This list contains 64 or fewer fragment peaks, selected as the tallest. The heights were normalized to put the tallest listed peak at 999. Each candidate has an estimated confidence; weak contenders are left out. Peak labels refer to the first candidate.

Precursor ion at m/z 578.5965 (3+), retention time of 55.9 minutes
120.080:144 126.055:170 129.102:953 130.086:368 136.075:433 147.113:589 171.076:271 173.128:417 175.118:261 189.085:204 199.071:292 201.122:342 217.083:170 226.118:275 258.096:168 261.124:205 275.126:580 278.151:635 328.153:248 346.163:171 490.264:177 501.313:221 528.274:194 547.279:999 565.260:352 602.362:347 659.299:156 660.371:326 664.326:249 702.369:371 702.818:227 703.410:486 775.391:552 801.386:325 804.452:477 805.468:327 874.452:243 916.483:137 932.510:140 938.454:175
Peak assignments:
  147.113 y1
  278.151 y2
  565.260 y5
  664.326 y6
  801.386 y7
  938.454 y8
  659.299 y11^2
  702.818 y12^2
  217.083 b2
  129.102 y1-H2O
  130.086 y1-NH3
  261.124 y2-NH3
  199.071 b2-H2O
  189.085 a2
  136.075 Imm-Y
Rank 1: ESLSSYEHHVSAEMK
Probability correct: 0.99
Error: -2.9 ppm
Explained intensity: 40%
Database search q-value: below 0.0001
Residues whose order the peaks leave open: E1-S2, S5-E7, S11-E13

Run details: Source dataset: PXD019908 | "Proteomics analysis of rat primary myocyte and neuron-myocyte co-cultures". This sample is of Rattus norvegicus origin. The proteins were cleaved with trypsin. Mass spectrometer: Q Exactive.